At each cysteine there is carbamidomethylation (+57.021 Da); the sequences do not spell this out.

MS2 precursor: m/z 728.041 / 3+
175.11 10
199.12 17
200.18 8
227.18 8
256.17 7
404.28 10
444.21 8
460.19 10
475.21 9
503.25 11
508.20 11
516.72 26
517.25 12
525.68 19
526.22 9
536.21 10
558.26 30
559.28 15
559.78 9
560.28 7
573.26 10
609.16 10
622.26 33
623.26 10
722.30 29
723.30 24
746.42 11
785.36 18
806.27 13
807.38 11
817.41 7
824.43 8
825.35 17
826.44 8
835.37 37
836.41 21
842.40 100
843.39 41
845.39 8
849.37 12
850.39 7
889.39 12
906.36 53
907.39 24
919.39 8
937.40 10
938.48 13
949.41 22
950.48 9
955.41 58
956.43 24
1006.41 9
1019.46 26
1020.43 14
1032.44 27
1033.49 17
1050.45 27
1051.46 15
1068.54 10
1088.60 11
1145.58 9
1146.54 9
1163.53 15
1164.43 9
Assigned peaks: {"175.11": "y1", "199.12": "a2", "227.18": "b2", "256.17": "a3", "475.21": "b9^2", "508.20": "y3", "516.72": "b10-H2O^2", "525.68": "b10^2", "536.21": "b5", "573.26": "b11-H2O^2", "622.26": "y4", "623.26": "y4 isotope", "722.30": "b7", "817.41": "b8-H2O", "835.37": "b8", "836.41": "b8 isotope", "849.37": "y6", "850.39": "y6 isotope", "906.36": "y7", "907.39": "y7 isotope", "949.41": "b9", "950.48": "b9 isotope", "1019.46": "y8", "1020.43": "y8 isotope", "1032.44": "b10-H2O", "1033.49": "b10-H2O isotope", "1050.45": "b10", "1051.46": "b10 isotope", "1145.58": "b11-H2O", "1163.53": "b11", "1164.43": "b11 isotope"}
Proposed sequence: LLGHN[+0.9840]GEINTLLGNINWM[+15.9949]R
Estimated confidence: 90%
Explained intensity: 50%; Backbone bonds with an ion: 12 of 18; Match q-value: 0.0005; Protein: glutamate synthase (ferredoxin) (Tery_0466, Q119A1); Location: 250-268; Measured neutral mass: 2181.101 Da

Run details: The sample was taken from Trichodesmium erythraeum IMS101. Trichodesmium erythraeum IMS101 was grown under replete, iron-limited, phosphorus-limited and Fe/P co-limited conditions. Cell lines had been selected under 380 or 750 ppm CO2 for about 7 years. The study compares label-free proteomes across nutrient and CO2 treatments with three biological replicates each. Sample details: strain: IMS101. Digestion of the proteins employed trypsin. The instrument in this experiment was Orbitrap Fusion. Fragment m/z values are accurate only to about 0.5.